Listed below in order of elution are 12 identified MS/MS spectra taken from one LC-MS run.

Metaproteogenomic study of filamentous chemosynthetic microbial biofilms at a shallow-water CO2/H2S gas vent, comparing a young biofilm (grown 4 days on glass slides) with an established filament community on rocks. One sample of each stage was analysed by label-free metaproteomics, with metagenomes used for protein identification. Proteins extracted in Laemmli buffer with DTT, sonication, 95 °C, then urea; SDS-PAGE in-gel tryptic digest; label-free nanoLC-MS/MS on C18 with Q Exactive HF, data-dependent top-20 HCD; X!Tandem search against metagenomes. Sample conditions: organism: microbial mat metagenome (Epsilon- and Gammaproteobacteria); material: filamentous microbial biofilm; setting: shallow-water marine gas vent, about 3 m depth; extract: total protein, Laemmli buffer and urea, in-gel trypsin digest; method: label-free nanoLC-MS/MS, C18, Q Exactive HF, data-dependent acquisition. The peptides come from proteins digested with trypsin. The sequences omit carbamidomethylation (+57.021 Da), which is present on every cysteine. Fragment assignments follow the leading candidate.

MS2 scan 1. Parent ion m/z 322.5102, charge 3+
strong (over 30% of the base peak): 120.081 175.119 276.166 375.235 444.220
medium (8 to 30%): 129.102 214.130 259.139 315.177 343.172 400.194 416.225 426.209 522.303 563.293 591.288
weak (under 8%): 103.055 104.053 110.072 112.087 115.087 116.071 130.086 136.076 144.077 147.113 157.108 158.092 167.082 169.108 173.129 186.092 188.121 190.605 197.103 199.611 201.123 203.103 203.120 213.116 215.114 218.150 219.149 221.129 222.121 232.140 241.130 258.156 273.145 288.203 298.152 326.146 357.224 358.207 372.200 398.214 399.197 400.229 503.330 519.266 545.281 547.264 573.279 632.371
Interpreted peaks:
112.087	immonium R-NH3
120.081	immonium F
157.108	y1-H2O
158.092	y1-NH3
173.129	VT-CO internal
175.119	y1
188.121	y3++
197.103	b2-NH3
201.123	VT internal
214.130	b2
258.156	y2-H2O
259.139	y2-NH3
276.166	y2
315.177	a3
326.146	b3-NH3
343.172	b3
357.224	y3-H2O
358.207	y3-NH3
375.235	y3
416.225	a4
426.209	b4-H2O
444.220	b4
522.303	y4
563.293	a5
573.279	b5-H2O
591.288	b5
Candidate: RGETFVTR [confident]
Chemical formula: C41H68N14O13 | Mass error: -0.3 ppm | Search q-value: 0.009

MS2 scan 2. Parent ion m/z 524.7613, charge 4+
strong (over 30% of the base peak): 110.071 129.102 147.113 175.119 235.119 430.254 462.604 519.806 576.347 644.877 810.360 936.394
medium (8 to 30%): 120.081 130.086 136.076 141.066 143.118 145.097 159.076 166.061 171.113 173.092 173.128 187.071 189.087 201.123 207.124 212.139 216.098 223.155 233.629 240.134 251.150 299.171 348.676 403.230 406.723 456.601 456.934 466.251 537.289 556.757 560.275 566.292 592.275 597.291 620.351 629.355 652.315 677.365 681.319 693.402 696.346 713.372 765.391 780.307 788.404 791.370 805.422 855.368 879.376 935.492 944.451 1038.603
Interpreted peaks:
110.071	immonium H
136.076	immonium Y
175.119	y1
348.676	b6-NH3++
406.723	b7++
556.757	y9++
560.275	y10-CH4SO++
592.275	y10++
696.346	b6-NH3
713.372	b6
791.370	y6-CH4SO
855.368	y6
Candidate: KGHYLNVTAGTVEEM(ox)M(ox)KR [probable]
Chemical formula: C88H146N26O29S2 | Mass error: -1.4 ppm | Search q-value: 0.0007

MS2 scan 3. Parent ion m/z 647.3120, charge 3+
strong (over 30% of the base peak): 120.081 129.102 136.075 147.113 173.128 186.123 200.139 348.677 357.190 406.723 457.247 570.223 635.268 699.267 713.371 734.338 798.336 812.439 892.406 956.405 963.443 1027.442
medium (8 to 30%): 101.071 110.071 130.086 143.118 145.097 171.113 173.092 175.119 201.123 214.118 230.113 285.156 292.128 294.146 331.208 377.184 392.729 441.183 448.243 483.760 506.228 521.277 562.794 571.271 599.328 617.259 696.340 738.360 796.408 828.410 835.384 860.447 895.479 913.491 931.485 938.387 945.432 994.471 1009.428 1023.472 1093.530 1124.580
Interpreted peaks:
110.071	immonium H
129.102	y1-H2O
130.086	y1-NH3
136.075	immonium Y
145.097	TA-CO internal
147.113	y1
173.092	TA internal
173.128	VT-CO internal
186.123	b2
201.123	VT internal
214.118	NV internal
230.113	TAG internal
294.146	y2
348.677	b6-NH3++
357.190	b6++
377.184	y3-CH4SO
406.723	b7++
441.183	y3
448.243	b8-H2O++
457.247	b8++
483.760	b9-H2O++
506.228	y4-CH4SO
521.277	b10++
562.794	b11-H2O++
570.223	y4
599.328	b5
635.268	y5-CH4SO
696.340	b6-NH3
699.267	y5
713.371	b6
734.338	y6-CH4SO
798.336	y6
812.439	b7
835.384	y7-CH4SO
892.406	y8-CH4SO
895.479	b8-H2O
913.491	b8
938.387	y8-H2O
956.405	y8
963.443	y9-CH4SO
1009.428	y9-H2O
1027.442	y9
1124.580	b11-H2O
Candidate: KGHYLNVTAGTVEEM(ox)M(ox)K [confident]
Chemical formula: C82H134N22O28S2 | Mass error: -1.9 ppm | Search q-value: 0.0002

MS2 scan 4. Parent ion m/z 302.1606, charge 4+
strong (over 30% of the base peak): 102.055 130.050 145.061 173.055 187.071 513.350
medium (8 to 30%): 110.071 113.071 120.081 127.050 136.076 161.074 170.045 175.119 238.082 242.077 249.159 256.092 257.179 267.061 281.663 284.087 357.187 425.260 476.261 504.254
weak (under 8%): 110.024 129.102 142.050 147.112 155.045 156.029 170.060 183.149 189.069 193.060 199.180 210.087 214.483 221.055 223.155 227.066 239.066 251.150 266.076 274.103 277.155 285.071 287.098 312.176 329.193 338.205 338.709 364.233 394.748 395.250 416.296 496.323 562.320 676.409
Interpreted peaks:
110.071	immonium H
175.119	y1
281.663	y4++
287.098	b3
312.176	y2
338.205	y5++
394.748	y6++
395.250	y6++ isotope
425.260	y3
562.320	y4
Candidate: DNGMLLHIHR [probable]
Chemical formula: C51H84N18O14S | Mass error: -0.2 ppm | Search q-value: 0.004

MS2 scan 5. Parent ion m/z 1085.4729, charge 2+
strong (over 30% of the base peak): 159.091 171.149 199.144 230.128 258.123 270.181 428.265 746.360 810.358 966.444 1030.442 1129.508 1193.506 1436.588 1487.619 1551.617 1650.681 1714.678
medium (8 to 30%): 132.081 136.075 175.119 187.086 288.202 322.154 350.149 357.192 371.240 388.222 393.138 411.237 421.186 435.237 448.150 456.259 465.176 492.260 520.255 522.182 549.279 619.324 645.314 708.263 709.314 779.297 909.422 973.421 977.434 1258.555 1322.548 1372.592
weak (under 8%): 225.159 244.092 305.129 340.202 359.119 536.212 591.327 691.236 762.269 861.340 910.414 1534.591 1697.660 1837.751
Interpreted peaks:
136.075	immonium Y
159.091	immonium W
171.149	a2
175.119	y1
199.144	b2
230.128	AW-CO internal
244.092	NE internal
258.123	AW internal
270.181	b3
288.202	y2
322.154	WY-CO internal
350.149	WY internal
357.192	VAW internal
359.119	DNE internal
371.240	y3-CH4SO
393.138	YDN internal
421.186	AWY internal
428.265	a4
435.237	y3
456.259	b4
465.176	WYD internal
520.255	VAWY internal
522.182	YDNE internal
536.212	AWYD internal
549.279	y4
591.327	a5
619.324	b5
645.314	y5-CH4SO
709.314	y5
746.360	y6-CH4SO
810.358	y6
909.422	y7-CH4SO
966.444	y8-CH4SO
973.421	y7
977.434	b8
1030.442	y8
1129.508	y9-CH4SO
1193.506	y9
1258.555	y10-CH4SO
1322.548	y10
1372.592	y11-CH4SO
1436.588	y11
1487.619	y12-CH4SO
1534.591	y12-NH3
1551.617	y12
1650.681	y13-CH4SO
1697.660	y13-NH3
1714.678	y13
Candidate: VVAWYDNEYGYTCNM(ox)LR [confident]
Chemical formula: C96H136N24O30S2 | Mass error: +0.8 ppm | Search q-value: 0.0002

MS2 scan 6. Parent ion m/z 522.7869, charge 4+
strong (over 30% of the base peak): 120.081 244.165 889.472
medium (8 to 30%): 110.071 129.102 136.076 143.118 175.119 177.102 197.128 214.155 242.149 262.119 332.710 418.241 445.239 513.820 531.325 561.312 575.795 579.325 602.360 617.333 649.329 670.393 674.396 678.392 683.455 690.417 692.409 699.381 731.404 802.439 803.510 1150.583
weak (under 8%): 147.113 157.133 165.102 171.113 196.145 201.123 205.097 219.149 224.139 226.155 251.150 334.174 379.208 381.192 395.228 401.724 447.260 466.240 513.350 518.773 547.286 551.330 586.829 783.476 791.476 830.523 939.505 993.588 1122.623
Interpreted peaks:
110.071	immonium H
120.081	immonium F
143.118	a2
171.113	b2
175.119	y1
177.102	FG-CO internal
201.123	SI internal
205.097	FG internal
214.155	a3
224.139	b3-H2O
242.149	b3
251.150	IH internal
262.119	FGG internal
379.208	GAIH internal
401.724	y7++
418.241	y3
445.239	y8++
447.260	SIVF internal
466.240	y13+++
518.773	y9++
531.325	y4
547.286	y10++
551.330	a6
561.312	b6-H2O
575.795	y11++
579.325	b6
602.360	y5
649.329	y12++
674.396	b7-H2O
692.409	b7
731.404	y6
791.476	b8
802.439	y7
889.472	y8
1150.583	y11
Candidate: IGAIHSIVFGGFSAEALKDR [confident]
Chemical formula: C95H150N26O27 | Mass error: +1.0 ppm | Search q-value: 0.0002
Probably mixed in: AVFQEYFGIKPLR, 3+, precursor 523.29. Ions: y4 513.350, y6 683.455, y7 830.523, y8 993.588, y9 1122.623

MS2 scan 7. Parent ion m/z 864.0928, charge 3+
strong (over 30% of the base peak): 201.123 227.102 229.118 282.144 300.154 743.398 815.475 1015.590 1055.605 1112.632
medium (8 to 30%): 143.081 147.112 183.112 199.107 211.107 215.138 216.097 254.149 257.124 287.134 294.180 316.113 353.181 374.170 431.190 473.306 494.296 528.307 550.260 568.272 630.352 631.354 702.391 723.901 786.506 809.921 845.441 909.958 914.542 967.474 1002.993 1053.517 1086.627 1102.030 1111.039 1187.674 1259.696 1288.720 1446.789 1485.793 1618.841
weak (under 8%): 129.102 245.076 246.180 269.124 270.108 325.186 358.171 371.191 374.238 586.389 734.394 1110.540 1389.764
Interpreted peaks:
129.102	y1-H2O
143.081	AA internal
147.112	y1
201.123	a2
211.107	b2-H2O
216.097	NT internal
229.118	b2
245.076	DE internal
257.124	AAN internal
269.124	ANT-H2O internal
282.144	b3-H2O
287.134	ANT internal
294.180	y2
300.154	b3
316.113	ADE internal
353.181	b4-H2O
358.171	AANT internal
371.191	b4
494.296	y4
568.272	b6-H2O
631.354	y5
702.391	y6
723.901	y14++
809.921	y16++
815.475	y7
845.441	y17++
909.958	y18++
914.542	y8
967.474	y19++
1002.993	y20++
1015.590	y9
1053.517	y21++
1086.627	y10
1102.030	y22-NH3++
1110.540	y22++
1111.039	y22++ isotope
1187.674	y11
1288.720	y12
1389.764	y13
1446.789	y14
1618.841	y16
Candidate: EVAANTADEAGDGTTTATVLAHSIFK [confident]
Chemical formula: C110H176N30O42 | Mass error: +0.3 ppm | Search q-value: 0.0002

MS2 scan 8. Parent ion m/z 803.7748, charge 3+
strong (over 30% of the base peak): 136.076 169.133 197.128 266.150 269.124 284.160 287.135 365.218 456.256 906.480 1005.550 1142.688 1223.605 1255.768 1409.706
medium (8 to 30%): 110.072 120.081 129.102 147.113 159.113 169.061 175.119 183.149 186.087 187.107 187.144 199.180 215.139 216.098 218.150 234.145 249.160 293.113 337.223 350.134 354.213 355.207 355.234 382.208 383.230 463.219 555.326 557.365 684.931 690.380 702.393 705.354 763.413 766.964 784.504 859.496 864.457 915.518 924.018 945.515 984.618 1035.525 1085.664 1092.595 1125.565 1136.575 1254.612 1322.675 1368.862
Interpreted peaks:
129.102	y1-H2O
136.076	immonium Y
147.113	y1
169.061	b2-NH3
186.087	b2
234.145	y2
269.124	b3-H2O
287.135	b3
350.134	YEG internal
382.208	b4-H2O
463.219	IYEG internal
557.365	y5
684.931	y13++
784.504	y7
859.496	y16++
924.018	y17++
984.618	y9
1005.550	y18++
1085.664	y10
1142.688	y11
1255.768	y12
1368.862	y13
Candidate: ANTIYEGEYLLGTSIARPLISK [confident]
Chemical formula: C109H177N27O34 | Mass error: +3.1 ppm | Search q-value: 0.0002

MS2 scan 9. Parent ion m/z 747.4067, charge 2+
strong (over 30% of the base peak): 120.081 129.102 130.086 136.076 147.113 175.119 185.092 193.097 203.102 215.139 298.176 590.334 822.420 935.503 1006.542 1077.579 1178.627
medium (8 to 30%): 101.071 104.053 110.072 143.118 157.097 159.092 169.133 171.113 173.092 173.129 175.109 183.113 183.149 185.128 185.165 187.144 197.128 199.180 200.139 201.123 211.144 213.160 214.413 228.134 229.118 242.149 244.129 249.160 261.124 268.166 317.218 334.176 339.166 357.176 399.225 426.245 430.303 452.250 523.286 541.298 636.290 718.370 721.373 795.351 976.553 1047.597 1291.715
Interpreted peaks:
104.053	immonium M
129.102	y1-H2O
130.086	y1-NH3
143.118	LG-CO internal
147.113	y1
171.113	LG internal
173.092	TA internal
175.109	a2
185.092	b2-H2O
185.128	AI internal
187.144	TL-CO internal
197.128	TL-H2O internal
203.102	b2
215.139	TL internal
244.129	TAA internal
298.176	b3-H2O
317.218	y3
399.225	b4-H2O
430.303	y4
541.298	b6-H2O
590.334	y5
721.373	y6
822.420	y7
935.503	y8
1006.542	y9
1077.579	y10
1178.627	y11
1291.715	y12
Candidate: TTLTAAITMCLGLK [confident]
Chemical formula: C64H116N16O20S2 | Mass error: -0.3 ppm | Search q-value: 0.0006

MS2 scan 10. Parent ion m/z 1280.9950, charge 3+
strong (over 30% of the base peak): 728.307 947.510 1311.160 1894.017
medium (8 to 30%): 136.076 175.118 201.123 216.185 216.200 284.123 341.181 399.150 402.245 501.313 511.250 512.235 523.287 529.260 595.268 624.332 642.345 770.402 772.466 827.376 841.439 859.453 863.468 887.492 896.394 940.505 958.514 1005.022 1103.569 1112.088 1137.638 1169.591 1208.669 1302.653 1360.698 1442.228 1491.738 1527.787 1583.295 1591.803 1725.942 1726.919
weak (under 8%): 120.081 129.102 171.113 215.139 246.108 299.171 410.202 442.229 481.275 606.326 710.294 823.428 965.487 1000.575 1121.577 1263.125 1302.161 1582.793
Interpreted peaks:
120.081	immonium F
136.076	immonium Y
171.113	AV internal
175.118	y1
201.123	SI internal
215.139	IT internal
246.108	b3
284.123	PAD internal
299.171	QAV internal
341.181	b4-H2O
399.150	PADD internal
402.245	y3
442.229	b5-H2O
501.313	y4
512.235	PADDL internal
529.260	b6-H2O
642.345	b7-H2O
770.402	b8-H2O
772.466	y7
841.439	b9-H2O
859.453	b9
863.468	y16++
887.492	y8
940.505	b10-H2O
947.510	y18++
958.514	b10
1000.575	y9
1005.022	y19++
1103.569	b11-H2O
1112.088	y21++
1121.577	b11
1137.638	y10
1169.591	y22++
1208.669	y11
1302.161	y25-H2O++
1302.653	y25-NH3++
1311.160	y25++
1360.698	y26++
1442.228	y27++
1582.793	y30-NH3++
1583.295	y30-NH3++ isotope
1725.942	y16
1894.017	y18
Candidate: TGSITSIQAVYVPADDLTDPAPATTFAHLDATVVLNR [confident]
Chemical formula: C170H270N44O57 | Mass error: +1.3 ppm | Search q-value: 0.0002

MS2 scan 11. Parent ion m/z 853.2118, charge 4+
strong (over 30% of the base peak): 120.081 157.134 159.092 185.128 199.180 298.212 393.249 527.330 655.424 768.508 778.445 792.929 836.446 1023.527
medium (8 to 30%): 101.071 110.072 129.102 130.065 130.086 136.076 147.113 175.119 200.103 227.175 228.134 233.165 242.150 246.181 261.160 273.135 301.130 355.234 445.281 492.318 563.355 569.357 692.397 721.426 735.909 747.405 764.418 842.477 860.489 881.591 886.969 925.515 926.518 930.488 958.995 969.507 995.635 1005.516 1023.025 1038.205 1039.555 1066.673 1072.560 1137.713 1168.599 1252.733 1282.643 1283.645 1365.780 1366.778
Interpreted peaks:
110.072	immonium H
120.081	immonium F
175.119	y1
200.103	AGA internal
228.134	VGA internal
527.330	y5
569.357	y11++
655.424	y6
692.397	y13++
735.909	y14++
764.418	y15++
768.508	y7
792.929	y16++
836.446	y17++
881.591	y8
886.969	y18++
995.635	y9
1066.673	y10
1137.713	y11
1252.733	y12
Candidate: SIIFIDEIHTLVGAGATSGGSMDAANLLKPALAR [probable]
Chemical formula: C150H249N41O47S | Mass error: +3.1 ppm | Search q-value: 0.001

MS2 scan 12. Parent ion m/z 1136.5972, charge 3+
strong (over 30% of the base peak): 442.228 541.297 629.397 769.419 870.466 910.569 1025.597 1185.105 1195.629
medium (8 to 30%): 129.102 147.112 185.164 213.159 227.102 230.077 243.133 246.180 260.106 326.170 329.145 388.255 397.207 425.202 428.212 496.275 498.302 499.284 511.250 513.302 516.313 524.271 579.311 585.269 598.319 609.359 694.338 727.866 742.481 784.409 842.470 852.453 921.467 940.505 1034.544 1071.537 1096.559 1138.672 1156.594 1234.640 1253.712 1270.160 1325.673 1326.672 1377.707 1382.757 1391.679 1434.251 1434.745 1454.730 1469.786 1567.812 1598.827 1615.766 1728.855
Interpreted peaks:
129.102	y1-H2O
147.112	y1
185.164	a2
213.159	b2
246.180	y2
329.145	VDN internal
425.202	b4-NH3
428.212	VDNV internal
442.228	b4
513.302	a5
524.271	b5-NH3
541.297	b5
579.311	y5
694.338	y6
921.467	y8
940.505	b9
1034.544	y9
1071.537	y20++
1156.594	y22++
1185.105	y23++
1234.640	y24++
1270.160	y25++
1325.673	y26-NH3++
1377.707	y27++
1391.679	y13
1434.251	y28++
1434.745	y28++ isotope
1615.766	y15
1728.855	y16
Candidate: LVDNVLSQAVGGISNVILSHGANDINLDFADVK [confident]
Chemical formula: C149H243N41O50 | Mass error: -1.0 ppm | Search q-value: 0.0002